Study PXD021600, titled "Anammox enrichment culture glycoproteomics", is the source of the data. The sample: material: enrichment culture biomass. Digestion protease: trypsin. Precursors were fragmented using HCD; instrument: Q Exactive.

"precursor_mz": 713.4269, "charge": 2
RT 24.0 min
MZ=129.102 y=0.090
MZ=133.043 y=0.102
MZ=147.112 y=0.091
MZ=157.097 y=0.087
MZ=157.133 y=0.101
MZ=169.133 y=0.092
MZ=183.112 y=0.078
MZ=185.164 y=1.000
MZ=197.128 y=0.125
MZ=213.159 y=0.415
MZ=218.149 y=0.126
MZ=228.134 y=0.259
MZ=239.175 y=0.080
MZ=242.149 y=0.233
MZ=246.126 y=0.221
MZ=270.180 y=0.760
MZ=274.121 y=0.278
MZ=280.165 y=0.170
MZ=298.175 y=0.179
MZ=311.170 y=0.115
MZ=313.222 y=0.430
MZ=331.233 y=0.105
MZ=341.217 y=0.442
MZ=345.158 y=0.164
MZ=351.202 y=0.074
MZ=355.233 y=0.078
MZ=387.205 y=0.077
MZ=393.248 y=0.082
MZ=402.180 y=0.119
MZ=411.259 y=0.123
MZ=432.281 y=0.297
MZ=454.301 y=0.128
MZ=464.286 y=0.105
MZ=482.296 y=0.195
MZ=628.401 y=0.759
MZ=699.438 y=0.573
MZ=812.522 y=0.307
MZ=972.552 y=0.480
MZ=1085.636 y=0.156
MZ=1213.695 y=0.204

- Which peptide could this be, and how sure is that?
  IVGAIC(+57.02)IAPVTLAK, 0.99

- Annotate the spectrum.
  147.112 (y1 +K); 218.149 (y2 +A); 331.233 (y3 +L); 432.281 (y4 +T); 628.401 (y6 +PV); 699.438 (y7 +A); 812.522 (y8 +I); 972.552 (y9 +C(+57.02)); 1085.636 (y10 +I); 1213.695 (y12 +GA); 213.159 (b2 +IV); 270.180 (b3 +G); 341.217 (b4 +A); 454.301 (b5 +I); 129.102 (y1-H2O); 313.222 (y3-H2O); 185.164 (a2); 157.097 (internal VG); 169.133 (internal PV-CO); 197.128 (internal PV); 228.134 (internal VGA); 242.149 (internal GAI); 246.126 (internal IC(+57.02)-CO); 274.121 (internal IC(+57.02)); 280.165 (internal PVT-H2O); 298.175 (internal PVT); 345.158 (internal AIC(+57.02)); 387.205 (internal IC(+57.02)I); 402.180 (internal GAIC(+57.02)); 411.259 (internal PVTL); 482.296 (internal PVTLA); 133.043 (immonium C(cam))